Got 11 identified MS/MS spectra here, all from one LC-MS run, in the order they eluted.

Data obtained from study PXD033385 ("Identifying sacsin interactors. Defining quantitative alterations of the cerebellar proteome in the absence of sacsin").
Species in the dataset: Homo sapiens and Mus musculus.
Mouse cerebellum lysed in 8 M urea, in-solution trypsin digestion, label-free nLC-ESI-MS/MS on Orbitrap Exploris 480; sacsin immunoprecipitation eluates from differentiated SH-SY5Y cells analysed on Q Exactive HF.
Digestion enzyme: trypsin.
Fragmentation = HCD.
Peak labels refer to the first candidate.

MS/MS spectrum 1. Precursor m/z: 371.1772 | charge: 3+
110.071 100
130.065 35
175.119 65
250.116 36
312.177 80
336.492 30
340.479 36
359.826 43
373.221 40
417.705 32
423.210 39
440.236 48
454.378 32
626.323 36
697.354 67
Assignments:
175.119: y1
312.177: y2
440.236: y3
626.323: y4
697.354: y5
417.705: y6++
423.210: y3-NH3
250.116: a2
110.071: immonium H
Rank 1: NYHAWQHR [99%]
Explained intensity: 70%; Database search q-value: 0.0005

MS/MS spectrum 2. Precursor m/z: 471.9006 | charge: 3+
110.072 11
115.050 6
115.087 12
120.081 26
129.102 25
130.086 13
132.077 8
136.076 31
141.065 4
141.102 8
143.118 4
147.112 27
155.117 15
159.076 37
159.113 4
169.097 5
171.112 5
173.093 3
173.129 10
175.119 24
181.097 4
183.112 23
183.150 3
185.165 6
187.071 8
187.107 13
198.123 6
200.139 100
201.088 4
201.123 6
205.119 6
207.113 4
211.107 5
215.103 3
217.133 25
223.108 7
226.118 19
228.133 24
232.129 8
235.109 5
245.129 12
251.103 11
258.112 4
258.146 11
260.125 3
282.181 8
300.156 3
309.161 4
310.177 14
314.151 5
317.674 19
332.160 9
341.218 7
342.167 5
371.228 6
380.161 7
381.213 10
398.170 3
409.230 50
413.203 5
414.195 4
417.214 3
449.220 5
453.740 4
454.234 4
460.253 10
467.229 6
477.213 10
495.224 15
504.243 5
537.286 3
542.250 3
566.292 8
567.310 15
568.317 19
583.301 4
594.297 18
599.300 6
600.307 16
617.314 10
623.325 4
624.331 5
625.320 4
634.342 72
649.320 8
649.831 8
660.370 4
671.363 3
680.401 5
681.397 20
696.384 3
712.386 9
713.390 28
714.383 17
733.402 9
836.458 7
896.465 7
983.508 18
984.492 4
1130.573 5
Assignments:
175.119: y1
409.230: y3
205.119: y3++
537.286: y4
634.342: y5
317.674: y5++
733.402: y6
896.465: y7
983.508: y8
1130.573: y9
649.831: y11++
187.071: b2
617.314: y5-NH3
309.161: y5-NH3++
159.076: a2
314.151: internal PFS-H2O
332.160: internal PFS
380.161: internal FSY-H2O
398.170: internal FSY
495.224: internal PFSY
110.072: immonium H
120.081: immonium F
136.076: immonium Y
Rank 1: DAPFSYVPQPHR [99%]
Explained intensity: 33%; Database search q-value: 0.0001

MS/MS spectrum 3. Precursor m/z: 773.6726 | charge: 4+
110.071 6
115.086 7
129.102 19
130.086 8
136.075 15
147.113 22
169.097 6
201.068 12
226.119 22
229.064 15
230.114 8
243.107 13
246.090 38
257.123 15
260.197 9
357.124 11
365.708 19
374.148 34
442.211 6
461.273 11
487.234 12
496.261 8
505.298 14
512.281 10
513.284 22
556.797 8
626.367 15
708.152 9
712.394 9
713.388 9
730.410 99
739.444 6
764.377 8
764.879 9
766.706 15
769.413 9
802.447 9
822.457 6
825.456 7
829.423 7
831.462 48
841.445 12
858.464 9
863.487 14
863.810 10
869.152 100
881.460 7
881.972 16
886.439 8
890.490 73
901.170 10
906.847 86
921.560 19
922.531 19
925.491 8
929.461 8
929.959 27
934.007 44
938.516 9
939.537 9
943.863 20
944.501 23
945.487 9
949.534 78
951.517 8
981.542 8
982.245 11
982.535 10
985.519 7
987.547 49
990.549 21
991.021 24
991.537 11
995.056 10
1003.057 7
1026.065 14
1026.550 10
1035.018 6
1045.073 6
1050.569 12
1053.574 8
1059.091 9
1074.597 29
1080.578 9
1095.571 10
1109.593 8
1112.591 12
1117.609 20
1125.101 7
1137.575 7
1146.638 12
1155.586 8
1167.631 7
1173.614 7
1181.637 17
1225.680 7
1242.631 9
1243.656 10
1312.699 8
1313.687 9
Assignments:
147.113: y1
260.197: y2
505.298: y5
730.410: y7
365.708: y7++
858.464: y8
890.490: y16++
934.007: y17++
990.549: y18++
1026.065: y19++
1074.597: y20++
802.447: y22+++
831.462: y23+++
869.152: y24+++
906.847: y25+++
949.534: y26+++
987.547: y27+++
246.090: b2
374.148: b3
487.234: b4
944.501: b8
1112.591: b10
556.797: b10++
1225.680: b11
1312.699: b12
769.413: b14++
1003.057: b18++
1053.574: b19++
1117.609: b20++
1181.637: b21++
982.535: b27+++
129.102: y1-H2O
130.086: y1-NH3
712.394: y7-H2O
713.388: y7-NH3
841.445: y8-NH3
881.972: y16-NH3++
925.491: y17-NH3++
981.542: y18-H2O++
229.064: b2-NH3
357.124: b3-NH3
1095.571: b10-NH3
1045.073: b19-NH3++
169.097: internal PA
226.119: internal PQ
230.114: internal TQ
243.107: internal NQ
257.123: internal QQ
Rank 1: MNQLLSRTPALSPQRPLTTQQPQSGTLK [99%]
Explained intensity: 67%; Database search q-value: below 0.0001

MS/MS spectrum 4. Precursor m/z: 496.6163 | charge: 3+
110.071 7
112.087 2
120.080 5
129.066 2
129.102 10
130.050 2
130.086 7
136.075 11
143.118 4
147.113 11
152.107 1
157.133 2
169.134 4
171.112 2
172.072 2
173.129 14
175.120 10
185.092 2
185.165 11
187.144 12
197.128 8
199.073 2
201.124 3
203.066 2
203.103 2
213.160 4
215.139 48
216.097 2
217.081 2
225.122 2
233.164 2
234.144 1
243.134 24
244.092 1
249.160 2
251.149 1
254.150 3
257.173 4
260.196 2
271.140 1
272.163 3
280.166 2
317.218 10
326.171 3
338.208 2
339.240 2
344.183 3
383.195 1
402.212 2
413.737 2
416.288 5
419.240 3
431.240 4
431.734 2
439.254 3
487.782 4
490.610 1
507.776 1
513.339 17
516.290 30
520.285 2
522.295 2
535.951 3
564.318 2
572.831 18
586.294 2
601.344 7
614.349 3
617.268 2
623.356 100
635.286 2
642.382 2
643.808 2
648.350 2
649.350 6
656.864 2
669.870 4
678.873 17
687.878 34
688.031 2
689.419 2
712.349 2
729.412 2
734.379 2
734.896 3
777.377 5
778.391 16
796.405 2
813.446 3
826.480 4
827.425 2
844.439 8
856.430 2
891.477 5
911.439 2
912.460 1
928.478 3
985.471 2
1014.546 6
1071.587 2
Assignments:
175.120: y1
419.240: y3
520.285: y4
431.240: y7++
487.782: y8++
516.290: y9++
572.831: y10++
623.356: y11++
687.878: y12++
243.134: b2
344.183: b3
402.212: y3-NH3
844.439: y7-NH3
1014.546: y9-NH3
507.776: y9-NH3++
564.318: y10-NH3++
614.349: y11-H2O++
678.873: y12-H2O++
225.122: b2-H2O
326.171: b3-H2O
439.254: b4-H2O
648.350: b12-H2O++
215.139: a2
490.610: precursor-H2O+++
143.118: internal LG-CO
171.112: internal LG
254.150: internal TLG-H2O
272.163: internal TLG
112.087: immonium R-NH3
120.080: immonium F
Rank 1: LETLGIGQRTPFR [99%]
Explained intensity: 56%; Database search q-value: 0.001

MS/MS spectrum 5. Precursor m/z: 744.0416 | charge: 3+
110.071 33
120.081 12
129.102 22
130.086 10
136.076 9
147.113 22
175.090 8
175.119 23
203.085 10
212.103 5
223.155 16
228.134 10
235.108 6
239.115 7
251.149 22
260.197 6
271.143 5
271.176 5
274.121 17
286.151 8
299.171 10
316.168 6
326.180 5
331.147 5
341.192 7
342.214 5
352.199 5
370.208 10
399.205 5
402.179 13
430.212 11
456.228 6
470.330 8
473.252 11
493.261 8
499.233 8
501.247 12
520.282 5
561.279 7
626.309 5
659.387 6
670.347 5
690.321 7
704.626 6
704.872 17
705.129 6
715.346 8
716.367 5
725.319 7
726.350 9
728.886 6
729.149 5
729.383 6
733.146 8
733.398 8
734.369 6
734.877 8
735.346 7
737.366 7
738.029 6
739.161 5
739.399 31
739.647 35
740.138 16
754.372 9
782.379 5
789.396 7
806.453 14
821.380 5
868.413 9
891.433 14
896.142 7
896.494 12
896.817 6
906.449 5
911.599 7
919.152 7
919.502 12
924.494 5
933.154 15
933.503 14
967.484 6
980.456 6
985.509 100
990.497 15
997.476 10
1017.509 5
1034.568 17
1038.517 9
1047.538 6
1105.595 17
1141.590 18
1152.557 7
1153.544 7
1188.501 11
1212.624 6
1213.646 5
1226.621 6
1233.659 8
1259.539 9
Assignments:
147.113: y1
659.387: y5
806.453: y6
1034.568: y8
1105.595: y9
1233.659: y10
990.497: y17++
251.149: b2
754.372: b7
868.413: b8
997.476: b9
499.233: b9++
129.102: y1-H2O
130.086: y1-NH3
1038.517: y18-NH3++
520.282: b5-H2O
223.155: a2
738.029: precursor-H2O+++
110.071: immonium H
120.081: immonium F
Rank 1: HLSSLTDNEQADIFERVQK [99%]
Explained intensity: 26%; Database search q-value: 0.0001

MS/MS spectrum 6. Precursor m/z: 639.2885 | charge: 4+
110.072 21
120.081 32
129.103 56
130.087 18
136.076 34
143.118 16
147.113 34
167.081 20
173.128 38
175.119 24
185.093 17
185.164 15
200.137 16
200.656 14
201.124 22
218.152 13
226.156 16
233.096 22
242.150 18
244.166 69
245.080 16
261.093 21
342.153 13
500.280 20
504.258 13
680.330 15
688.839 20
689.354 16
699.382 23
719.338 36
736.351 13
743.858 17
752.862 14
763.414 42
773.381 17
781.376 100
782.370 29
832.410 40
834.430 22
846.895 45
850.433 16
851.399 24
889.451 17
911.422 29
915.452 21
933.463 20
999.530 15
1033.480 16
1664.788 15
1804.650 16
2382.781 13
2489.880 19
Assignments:
147.113: y1
763.414: y6
999.530: y8
500.280: y8++
688.839: y11++
752.862: y12++
781.376: y13++
846.895: y14++
911.422: y15++
261.093: b2
129.103: y1-H2O
130.087: y1-NH3
680.330: y11-NH3++
743.858: y12-H2O++
342.153: b3-H2O
233.096: a2
110.072: immonium H
120.081: immonium F
Rank 1: EMVASSQEMGQDFDHVTMLRDK [90%]
Explained intensity: 42%; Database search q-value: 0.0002

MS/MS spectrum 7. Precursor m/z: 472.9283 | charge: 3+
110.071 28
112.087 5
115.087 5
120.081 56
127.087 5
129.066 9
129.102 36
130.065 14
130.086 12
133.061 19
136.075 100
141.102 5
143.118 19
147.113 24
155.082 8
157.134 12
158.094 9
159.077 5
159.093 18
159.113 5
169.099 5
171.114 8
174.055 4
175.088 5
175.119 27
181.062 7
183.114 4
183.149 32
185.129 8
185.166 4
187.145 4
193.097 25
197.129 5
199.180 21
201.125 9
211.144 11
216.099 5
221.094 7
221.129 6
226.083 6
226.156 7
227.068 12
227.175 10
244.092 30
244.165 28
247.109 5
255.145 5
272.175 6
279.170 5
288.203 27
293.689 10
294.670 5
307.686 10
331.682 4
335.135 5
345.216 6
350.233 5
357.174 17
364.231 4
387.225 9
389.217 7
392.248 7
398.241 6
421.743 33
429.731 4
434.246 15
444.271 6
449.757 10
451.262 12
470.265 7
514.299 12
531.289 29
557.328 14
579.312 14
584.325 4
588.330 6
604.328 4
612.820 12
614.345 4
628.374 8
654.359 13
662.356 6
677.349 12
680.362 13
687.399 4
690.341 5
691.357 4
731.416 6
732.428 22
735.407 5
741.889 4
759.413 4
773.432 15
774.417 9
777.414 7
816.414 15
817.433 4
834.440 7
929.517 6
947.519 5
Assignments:
147.113: y1
244.165: y2
345.216: y3
579.312: y5
680.362: y6
777.414: y7
389.217: y7++
834.440: y8
947.519: y9
244.092: b2
357.174: b3
470.265: b4
129.102: y1-H2O
130.086: y1-NH3
226.156: y2-H2O
398.241: y4-H2O
662.356: y6-H2O
331.682: y6-H2O++
759.413: y7-H2O
816.414: y8-H2O
929.517: y9-H2O
226.083: b2-H2O
227.068: b2-NH3
216.099: a2
136.075: immonium Y
Rank 1: DQLLLGPTYATPK [99%]
Explained intensity: 32%; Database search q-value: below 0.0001

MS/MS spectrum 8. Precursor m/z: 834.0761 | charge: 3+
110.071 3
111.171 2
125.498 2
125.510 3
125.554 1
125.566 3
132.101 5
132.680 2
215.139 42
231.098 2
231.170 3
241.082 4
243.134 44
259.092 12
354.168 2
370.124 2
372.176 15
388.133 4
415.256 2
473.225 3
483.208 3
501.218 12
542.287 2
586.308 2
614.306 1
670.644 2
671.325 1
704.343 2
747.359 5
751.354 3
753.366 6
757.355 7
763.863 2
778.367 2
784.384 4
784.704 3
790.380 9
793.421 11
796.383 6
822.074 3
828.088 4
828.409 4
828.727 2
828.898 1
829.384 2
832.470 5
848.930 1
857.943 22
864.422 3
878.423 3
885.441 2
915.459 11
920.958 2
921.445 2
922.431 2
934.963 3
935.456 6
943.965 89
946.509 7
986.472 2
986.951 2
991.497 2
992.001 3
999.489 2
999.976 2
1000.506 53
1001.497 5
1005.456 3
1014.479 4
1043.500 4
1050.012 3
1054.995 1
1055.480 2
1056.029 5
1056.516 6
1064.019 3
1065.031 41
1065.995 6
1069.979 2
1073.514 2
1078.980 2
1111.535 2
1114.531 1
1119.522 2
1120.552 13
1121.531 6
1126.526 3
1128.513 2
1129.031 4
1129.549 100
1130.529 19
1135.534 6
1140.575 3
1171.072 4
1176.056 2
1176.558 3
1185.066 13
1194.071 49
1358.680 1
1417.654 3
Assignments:
132.101: y1
231.170: y2
415.256: y4
832.470: y7
946.509: y8
542.287: y9++
1358.680: y12
793.421: y14++
857.943: y15++
915.459: y16++
943.965: y17++
1000.506: y18++
1065.031: y19++
1129.549: y20++
753.366: y20+++
1194.071: y21++
796.383: y21+++
243.134: b2
372.176: b3
501.218: b4
614.306: b5
671.325: b6
1417.654: b13
986.472: b17++
1043.500: b18++
1135.534: b20++
1185.066: b21++
848.930: y15-H2O++
934.963: y17-H2O++
935.456: y17-NH3++
991.497: y18-H2O++
992.001: y18-NH3++
1056.029: y19-H2O++
1056.516: y19-NH3++
1120.552: y20-H2O++
354.168: b3-H2O
483.208: b4-H2O
1126.526: b20-H2O++
1176.056: b21-H2O++
1176.558: b21-NH3++
215.139: a2
473.225: a4
586.308: a5
828.409: precursor-NH3+++
231.098: internal EE-CO
241.082: internal EE-H2O
259.092: internal EE
370.124: internal EEE-H2O
388.133: internal EEE
110.071: immonium H
Rank 1: IEEELGDEARFAGHNFRNPSVL [99%]
Explained intensity: 80%; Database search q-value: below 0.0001

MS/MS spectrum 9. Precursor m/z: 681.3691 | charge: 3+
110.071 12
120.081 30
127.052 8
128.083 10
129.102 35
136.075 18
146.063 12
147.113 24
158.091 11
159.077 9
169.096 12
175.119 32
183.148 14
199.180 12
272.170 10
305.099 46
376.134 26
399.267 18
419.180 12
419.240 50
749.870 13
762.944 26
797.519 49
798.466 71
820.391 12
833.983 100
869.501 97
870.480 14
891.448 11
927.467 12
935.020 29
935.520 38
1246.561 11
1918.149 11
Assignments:
175.119: y1
797.519: y7
399.267: y7++
762.944: y13++
798.466: y14++
833.983: y15++
869.501: y16++
935.020: y17++
305.099: b2
376.134: b3
158.091: y1-NH3
146.063: a1
935.520: y17++ 13C
Rank 1: [+42.0106]-MMAAAAERNKEPILSVLR [90%]
Explained intensity: 62%; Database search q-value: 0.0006

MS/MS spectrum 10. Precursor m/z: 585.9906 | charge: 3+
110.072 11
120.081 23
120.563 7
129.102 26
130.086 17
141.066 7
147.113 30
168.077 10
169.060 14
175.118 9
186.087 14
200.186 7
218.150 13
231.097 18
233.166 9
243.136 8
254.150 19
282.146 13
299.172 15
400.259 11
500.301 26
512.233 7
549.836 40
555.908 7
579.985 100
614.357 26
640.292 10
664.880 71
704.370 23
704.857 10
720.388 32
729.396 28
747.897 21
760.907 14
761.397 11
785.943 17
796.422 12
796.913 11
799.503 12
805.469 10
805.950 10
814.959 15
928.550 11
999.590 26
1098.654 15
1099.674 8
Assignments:
147.113: y1
218.150: y2
799.503: y7
400.259: y7++
928.550: y8
999.590: y9
500.301: y9++
1098.654: y10
549.836: y10++
614.357: y11++
664.880: y12++
729.396: y13++
785.943: y14++
186.087: b2
299.172: b3
129.102: y1-H2O
130.086: y1-NH3
720.388: y13-H2O++
805.950: y15-NH3++
168.077: b2-H2O
169.060: b2-NH3
282.146: b3-NH3
512.233: b5-NH3
640.292: b6-H2O
704.370: b13-H2O++
704.857: b13-NH3++
760.907: b14-H2O++
761.397: b14-NH3++
796.422: b15-H2O++
796.913: b15-NH3++
579.985: precursor-H2O+++
231.097: internal ET
243.136: internal LE
Rank 1: QGLETEVAELRAQLAK [99%]
Explained intensity: 82%; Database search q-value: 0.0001

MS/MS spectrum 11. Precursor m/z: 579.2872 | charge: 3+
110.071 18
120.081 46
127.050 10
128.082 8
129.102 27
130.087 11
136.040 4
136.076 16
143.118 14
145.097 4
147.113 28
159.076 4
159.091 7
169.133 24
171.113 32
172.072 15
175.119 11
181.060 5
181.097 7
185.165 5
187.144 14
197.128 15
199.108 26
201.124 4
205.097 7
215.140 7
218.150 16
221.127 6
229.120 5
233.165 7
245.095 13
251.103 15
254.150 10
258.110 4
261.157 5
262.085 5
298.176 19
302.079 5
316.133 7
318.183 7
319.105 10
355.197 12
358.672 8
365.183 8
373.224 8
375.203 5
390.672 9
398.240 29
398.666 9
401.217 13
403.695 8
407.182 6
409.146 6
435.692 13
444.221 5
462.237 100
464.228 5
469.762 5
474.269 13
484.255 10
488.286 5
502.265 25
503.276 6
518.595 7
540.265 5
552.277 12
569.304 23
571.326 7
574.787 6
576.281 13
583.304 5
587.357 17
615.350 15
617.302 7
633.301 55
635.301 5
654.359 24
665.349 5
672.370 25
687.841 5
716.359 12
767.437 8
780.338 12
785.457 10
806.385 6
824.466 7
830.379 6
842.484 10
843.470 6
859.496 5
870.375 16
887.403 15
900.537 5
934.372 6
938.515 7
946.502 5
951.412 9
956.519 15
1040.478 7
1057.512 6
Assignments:
147.113: y1
218.150: y2
365.183: y3
462.237: y4
576.281: y5
633.301: y6
780.338: y7
390.672: y7++
199.108: b2
298.176: b3
355.197: b4
502.265: b5
615.350: b6
672.370: b7
785.457: b8
842.484: b9
956.519: b10
129.102: y1-H2O
130.087: y1-NH3
201.124: y2-NH3
398.240: y4-CH4SO
569.304: y6-CH4SO
358.672: y7-CH4SO++
830.379: y8-CH4SO
887.403: y9-CH4SO
934.372: y9-NH3
1057.512: y11-CH4SO
181.097: b2-H2O
484.255: b5-H2O
654.359: b7-H2O
767.437: b8-H2O
824.466: b9-H2O
938.515: b10-H2O
171.113: a2
474.269: a5
587.357: a6
169.133: internal PV-CO
172.072: internal GN
197.128: internal PV
205.097: internal GF
245.095: internal PM[+15.9949]
254.150: internal PVG
262.085: internal NM[+15.9949]
316.133: internal PM[+15.9949]A
318.183: internal GFI
319.105: internal GNM[+15.9949]
375.203: internal GFIG
401.217: internal PVGF
571.326: internal PVGFIG
120.081: immonium F
Rank 1: TPVGFIGLGNM[+15.9949]GNPM[+15.9949]AK [98%]
Explained intensity: 69%; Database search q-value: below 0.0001